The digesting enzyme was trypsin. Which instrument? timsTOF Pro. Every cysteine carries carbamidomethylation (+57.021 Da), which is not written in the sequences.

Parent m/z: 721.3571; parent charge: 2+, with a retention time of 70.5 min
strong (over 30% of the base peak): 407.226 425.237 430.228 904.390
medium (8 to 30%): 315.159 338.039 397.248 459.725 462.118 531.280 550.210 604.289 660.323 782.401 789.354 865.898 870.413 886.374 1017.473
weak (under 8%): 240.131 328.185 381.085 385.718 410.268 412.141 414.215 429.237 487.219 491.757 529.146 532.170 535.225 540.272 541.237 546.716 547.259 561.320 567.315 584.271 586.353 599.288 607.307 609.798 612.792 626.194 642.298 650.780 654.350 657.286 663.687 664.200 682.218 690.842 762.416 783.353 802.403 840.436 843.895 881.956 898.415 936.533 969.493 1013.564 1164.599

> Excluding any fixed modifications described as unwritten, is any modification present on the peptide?
Yes, it is modified: cyclisation to pyroglutamate on the N-terminus.

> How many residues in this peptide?
It contains 13 residues.

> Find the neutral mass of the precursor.
Result 1440.700 Da; calc: (m/z − 1.00728) × 2.

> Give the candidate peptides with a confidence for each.
(pyro)-QISLIDEETPEGK [99%]

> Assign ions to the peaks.
y8+ = 904.39 | b4-H2O+ = 407.23 | y4+ = 430.23 | b4+ = 425.24 | y9+ = 1017.47 | y6+ = 660.32 | b7+ = 782.40 | y7+ = 789.35 | y5+ = 531.28 | y8-H2O+ = 886.37 | int. SLID = 429.24 | y6-H2O+ = 642.30

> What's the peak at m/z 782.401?
m/z 782.401 is labelled b7+, which refers to the first 7 residues (QISLIDE), charge 1+.

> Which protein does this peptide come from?
Vitellogenin 2 (LOC109046983, A0A8C1RVD0, Cyprinus carpio), residues 1043 to 1055 (shared; other genes: 30).